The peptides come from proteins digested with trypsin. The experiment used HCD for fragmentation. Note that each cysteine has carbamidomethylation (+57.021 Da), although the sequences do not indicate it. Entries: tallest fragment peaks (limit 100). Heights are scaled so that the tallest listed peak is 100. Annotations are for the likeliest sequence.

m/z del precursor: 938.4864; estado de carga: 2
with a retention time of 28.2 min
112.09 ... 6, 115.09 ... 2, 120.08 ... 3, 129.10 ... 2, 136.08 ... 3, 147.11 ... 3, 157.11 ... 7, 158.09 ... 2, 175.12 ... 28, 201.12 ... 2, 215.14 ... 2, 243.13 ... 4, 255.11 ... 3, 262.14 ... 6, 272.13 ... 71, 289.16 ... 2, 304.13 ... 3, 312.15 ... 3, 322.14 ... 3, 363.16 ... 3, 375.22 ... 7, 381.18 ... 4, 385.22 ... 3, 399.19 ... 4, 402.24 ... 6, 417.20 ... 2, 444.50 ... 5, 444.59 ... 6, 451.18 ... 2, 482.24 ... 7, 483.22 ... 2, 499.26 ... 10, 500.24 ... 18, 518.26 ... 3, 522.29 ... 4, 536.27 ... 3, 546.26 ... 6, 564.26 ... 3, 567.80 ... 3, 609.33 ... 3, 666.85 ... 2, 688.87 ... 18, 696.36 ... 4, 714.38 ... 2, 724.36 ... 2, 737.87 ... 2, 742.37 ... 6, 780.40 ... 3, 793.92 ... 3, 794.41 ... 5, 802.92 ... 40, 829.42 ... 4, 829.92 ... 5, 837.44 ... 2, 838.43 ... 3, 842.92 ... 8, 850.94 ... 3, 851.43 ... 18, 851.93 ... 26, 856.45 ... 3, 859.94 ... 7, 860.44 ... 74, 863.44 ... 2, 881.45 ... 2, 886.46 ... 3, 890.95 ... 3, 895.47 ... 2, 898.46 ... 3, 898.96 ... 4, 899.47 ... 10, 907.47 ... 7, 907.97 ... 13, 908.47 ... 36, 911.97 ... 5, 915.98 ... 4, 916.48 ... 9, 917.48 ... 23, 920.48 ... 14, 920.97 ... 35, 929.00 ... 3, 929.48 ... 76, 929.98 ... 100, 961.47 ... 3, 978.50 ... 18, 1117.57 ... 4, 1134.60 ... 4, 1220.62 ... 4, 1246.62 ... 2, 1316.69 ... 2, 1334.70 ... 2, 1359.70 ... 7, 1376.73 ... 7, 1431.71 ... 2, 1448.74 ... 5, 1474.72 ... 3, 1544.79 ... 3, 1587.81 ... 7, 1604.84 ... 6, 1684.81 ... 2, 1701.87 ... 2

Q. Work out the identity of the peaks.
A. 175.12 y1 +R | 289.16 y2 +N | 402.24 y3 +L | 780.40 y6 +YTN | 881.45 y7 +T | 978.50 y8 +P | 1134.60 y9 +R | 567.80 y9^2 | 1376.73 y11 +IE | 688.87 y11^2 | 1604.84 y13 +LD | 802.92 y13^2 | 860.44 y14^2 +N(deam) | 272.13 b2 +RN(deam) | 385.22 b3 +L | 500.24 b4 +D | 742.37 b6 +IE | 898.46 b7 +R | 1474.72 b12 | 737.87 b12^2 | 1587.81 b13 +L | 794.41 b13^2 | 1701.87 b14 +N | 851.43 b14^2 | 157.11 y1-H2O | 158.09 y1-NH3 | 499.26 y4-NH3 | 863.44 y7-H2O | 961.47 y8-NH3 | 1117.57 y9-NH3 | 1246.62 y10-NH3 | 1359.70 y11-NH3 | 793.92 y13-H2O^2 | 851.93 y14-NH3^2 | 255.11 b2-NH3 | 482.24 b4-H2O | 483.22 b4-NH3 | 724.36 b6-H2O | 1684.81 b14-NH3 | 842.92 b14-NH3^2 | 714.38 a6 | 929.48 precursor-H2O^2 | 929.98 precursor-NH3^2 | 215.14 int IE-CO | 243.13 int IE | 112.09 imm. R-NH3 | 136.08 imm. Y

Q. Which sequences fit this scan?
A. RN(deam)LDIERPTYTNLNR 99%

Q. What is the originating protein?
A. Tubulin alpha-1A chain (TUBA1A, Q71U36), residues 215 to 229; the same sequence is also encoded elsewhere (other genes: 7).

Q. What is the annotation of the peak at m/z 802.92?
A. The ion y13^2 gives the peak at m/z 802.92; it corresponds to the last 13 residues (LDIERPTYTNLNR), charge 2+.